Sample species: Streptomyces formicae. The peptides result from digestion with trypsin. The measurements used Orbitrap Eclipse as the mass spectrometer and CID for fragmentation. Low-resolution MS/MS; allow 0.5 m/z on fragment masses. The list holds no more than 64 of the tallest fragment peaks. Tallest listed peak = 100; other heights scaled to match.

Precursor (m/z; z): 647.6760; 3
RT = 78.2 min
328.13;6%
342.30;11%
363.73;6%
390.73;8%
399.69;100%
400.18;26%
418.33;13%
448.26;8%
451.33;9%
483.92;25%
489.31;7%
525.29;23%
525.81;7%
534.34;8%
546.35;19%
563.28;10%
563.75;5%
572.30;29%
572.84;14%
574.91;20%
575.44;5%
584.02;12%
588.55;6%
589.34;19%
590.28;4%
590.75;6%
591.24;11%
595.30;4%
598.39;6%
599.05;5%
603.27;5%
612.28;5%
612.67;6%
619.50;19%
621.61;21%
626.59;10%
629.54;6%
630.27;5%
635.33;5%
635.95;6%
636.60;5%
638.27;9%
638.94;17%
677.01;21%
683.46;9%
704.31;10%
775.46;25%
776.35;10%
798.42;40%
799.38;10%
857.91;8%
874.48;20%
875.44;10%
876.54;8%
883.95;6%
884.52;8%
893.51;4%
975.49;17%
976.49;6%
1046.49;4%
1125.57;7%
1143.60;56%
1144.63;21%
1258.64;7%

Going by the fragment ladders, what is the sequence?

Precursor m/z = 647.6760, charge = 3+, neutral mass = 1940.006 Da.

y ladder as read from the C-terminus, with water plus a proton (19.018) as the base:
y 589.34: +570.32 = a gap of unknown composition
y 704.31: +114.97 = D
y 775.46: +71.15 = A
y 874.48: +99.02 = V
y 975.49: +101.01 = T
y 1046.49: +71.00 = A
y 1143.60: +97.11 = P
y 1258.64: +115.04 = D
Gap between the last y ion and the whole peptide (MH+): 682.37 = a gap of unknown composition

Reading from the N-terminal end, the b series starts at a proton (1.007):
b1 418.33: +417.32 = L/I with the terminal +304.21
b2 489.31: +70.98 = A
b3 546.35: +57.04 = G
b4 683.46: +137.11 = H
b5 798.42: +114.96 = D

Sequence with mass gaps: [TMTpro]-LAGHDPATVAD<gap 570.32>. L is written for L/I.

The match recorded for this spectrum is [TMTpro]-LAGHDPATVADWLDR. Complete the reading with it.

WLDR accounts for the 570.32 gap (calc. 570.291).
The peptide's calculated mass is 1940.008 Da.

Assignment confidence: 0.99
Fragment annotation: y4 (589.34), y5 (704.31), y6 (775.46), y7 (874.48), y8 (975.49), y9 (1046.49), y10 (1143.60), y11 (1258.64), b1 (418.33), b2 (489.31), b3 (546.35), b4 (683.46), b4++ (342.30), b5 (798.42), b5++ (399.69), b6++ (448.26), b7++ (483.92), b8++ (534.34), b9++ (584.02), b10++ (619.50), b11++ (677.01), b14++ (883.95), y10-H2O (1125.57), y10-H2O++ (563.28), b8-H2O++ (525.29), b9-H2O++ (574.91), y10++ or y4-NH3 (572.30), y4 13C (590.28), y6 13C (776.35), b5 13C (799.38), y7 13C (875.44), y8 13C (976.49), y10 13C (1144.63)